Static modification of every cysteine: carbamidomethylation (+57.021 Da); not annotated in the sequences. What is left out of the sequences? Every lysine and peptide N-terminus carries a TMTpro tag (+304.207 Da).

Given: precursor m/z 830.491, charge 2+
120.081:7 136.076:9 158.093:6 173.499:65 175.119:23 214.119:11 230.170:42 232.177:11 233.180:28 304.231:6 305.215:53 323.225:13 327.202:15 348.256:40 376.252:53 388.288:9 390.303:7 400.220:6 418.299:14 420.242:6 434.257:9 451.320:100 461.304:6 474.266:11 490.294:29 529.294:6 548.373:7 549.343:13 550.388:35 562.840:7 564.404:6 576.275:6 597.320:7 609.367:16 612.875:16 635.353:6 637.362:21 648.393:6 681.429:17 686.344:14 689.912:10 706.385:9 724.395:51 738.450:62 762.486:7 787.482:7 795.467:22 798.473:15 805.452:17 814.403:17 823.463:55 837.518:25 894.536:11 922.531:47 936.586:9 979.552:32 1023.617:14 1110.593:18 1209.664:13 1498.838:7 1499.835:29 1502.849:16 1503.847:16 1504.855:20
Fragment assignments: [(120.08, "F immonium"), (305.22, "intact tag"), (348.26, "a1"), (376.25, "b1"), (451.32, "y1"), (490.29, "b2"), (550.39, "y2"), (609.37, "a3"), (637.36, "b3"), (681.43, "y3"), (706.39, "b4-H2O"), (724.40, "b4"), (738.45, "y4"), (795.47, "a5"), (805.45, "b5-H2O"), (823.46, "b5"), (837.52, "y5"), (894.54, "a6"), (922.53, "b6"), (936.59, "y6"), (979.55, "b7"), (1023.62, "y7"), (1110.59, "b8"), (1209.66, "b9")]
What it could be: {"ANFSVVGMVK": 0.99}
PTMs: only the fixed ones
Share of listed intensity explained: 59%
Cleavages seen: 9 of 9
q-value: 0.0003
Order not fixed by the main ion series: none

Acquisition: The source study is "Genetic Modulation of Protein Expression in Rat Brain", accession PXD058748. The sample is from Rattus norvegicus. Recorded for this sample: material: whole brain. Proteins were proteolysed with trypsin. Acquisition details: instrument Orbitrap Fusion, fragmentation HCD.